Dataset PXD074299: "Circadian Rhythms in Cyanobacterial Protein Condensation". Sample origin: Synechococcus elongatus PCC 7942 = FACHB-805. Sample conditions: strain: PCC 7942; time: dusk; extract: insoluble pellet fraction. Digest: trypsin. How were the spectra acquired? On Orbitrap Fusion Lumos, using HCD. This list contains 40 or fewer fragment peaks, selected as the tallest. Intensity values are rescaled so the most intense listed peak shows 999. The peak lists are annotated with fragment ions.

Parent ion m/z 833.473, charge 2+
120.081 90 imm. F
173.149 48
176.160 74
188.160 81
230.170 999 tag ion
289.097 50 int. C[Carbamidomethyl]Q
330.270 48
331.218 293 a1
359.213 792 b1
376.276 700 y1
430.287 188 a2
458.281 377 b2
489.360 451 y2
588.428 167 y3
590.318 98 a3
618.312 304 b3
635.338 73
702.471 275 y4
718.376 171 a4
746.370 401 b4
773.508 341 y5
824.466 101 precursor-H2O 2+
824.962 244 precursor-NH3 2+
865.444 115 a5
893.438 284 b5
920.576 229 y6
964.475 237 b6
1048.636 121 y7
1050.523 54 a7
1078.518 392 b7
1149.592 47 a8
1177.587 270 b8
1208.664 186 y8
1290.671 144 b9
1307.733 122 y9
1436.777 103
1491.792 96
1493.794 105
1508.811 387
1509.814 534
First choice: [TMT6plex]-EVC[Carbamidomethyl]QFANVLK[TMT6plex] (0.99)
Elemental formula: C69[13C]8H126N16[15N]2O20S
Backbone bonds with an ion: 9 of 9
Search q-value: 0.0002
Protein match: Acetyl-coenzyme A synthetase (acsA, Q31NI7)
Protein positions: 123-132
Measured neutral mass: 1664.931 Da